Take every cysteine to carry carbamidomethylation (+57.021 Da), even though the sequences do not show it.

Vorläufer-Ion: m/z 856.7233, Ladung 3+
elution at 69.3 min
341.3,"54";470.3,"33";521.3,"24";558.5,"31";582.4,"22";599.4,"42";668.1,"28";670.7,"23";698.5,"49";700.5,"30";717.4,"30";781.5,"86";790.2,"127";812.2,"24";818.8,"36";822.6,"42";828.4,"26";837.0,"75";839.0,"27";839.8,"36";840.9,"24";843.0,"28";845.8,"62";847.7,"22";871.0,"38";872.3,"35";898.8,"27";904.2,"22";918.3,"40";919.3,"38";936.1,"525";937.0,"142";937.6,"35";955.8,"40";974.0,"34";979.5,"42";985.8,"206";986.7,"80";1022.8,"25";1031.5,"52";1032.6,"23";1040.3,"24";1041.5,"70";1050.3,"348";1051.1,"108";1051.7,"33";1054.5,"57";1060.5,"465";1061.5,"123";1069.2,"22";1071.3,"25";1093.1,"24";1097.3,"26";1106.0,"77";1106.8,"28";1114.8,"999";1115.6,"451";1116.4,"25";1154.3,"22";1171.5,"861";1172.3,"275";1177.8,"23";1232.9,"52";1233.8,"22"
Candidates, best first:
- NLIEEVYEEDFESVDHVQSMR: probable, 90%
Modifications: none; Chemical formula: C110H166N28O41S; Matched intensity: 51%; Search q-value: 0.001; Source protein: COX assembly mitochondrial protein (Tb07.27E10.540, Q57ZG3); Organism: Trypanosoma brucei; Stretches of unproven order: N1-L2, Y7-E8, E9-D10, F11-V14, D15-V17, Q18-R21
Fragment matches:
521.3  y4
872.3  y7
668.1  y11 2+
790.2  y13 2+
936.1  y15 2+
985.8  y16 2+
1050.3  y17 2+
1114.8  y18 2+
1171.5  y19 2+
341.3  b3
470.3  b4
599.4  b5
698.5  b6

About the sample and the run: This sample is of Trypanosoma brucei brucei TREU927 origin. The sample: strain: TREU927; material: affinity-purified mitoribosomal small subunit assembly intermediate. The protease here was trypsin. The data come from LTQ Orbitrap Elite. MS2 resolution: low (0.5 m/z tolerance).